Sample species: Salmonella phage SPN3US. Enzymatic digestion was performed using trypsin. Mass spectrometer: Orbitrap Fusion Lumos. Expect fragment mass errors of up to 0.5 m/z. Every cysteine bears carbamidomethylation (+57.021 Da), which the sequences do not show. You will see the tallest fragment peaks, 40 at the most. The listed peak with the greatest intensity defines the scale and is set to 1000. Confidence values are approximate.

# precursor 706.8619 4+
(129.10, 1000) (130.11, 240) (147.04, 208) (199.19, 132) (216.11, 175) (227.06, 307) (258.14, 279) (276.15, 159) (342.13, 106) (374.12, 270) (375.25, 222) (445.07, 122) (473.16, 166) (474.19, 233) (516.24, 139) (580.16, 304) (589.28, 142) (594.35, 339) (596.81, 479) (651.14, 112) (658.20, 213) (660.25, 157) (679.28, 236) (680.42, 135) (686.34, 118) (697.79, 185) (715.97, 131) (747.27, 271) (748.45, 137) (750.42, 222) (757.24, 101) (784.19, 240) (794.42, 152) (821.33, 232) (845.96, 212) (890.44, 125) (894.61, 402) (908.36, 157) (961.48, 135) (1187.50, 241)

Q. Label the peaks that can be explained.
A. y(1) (147.04); y(2) (276.15); y(4) (474.19); y(5) (589.28); y(6) (660.25); y(7) (747.27); y(7)^2 (374.12); y(9) (961.48); y(11) (1187.50); y(11)^2 (594.35); y(12)^2 (658.20); y(15)^2 (845.96); y(16)^2 (894.61); y(16)^3 (596.81); y(20)^3 (715.97); y(1)-H2O (129.10); y(2)-H2O (258.14); y(22)^3 or a(8) (794.42); y(7) iso1 (748.45)

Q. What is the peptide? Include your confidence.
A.
1. QLAMHVAASKPEFVKPEDVSADVVEK (probable, 90%)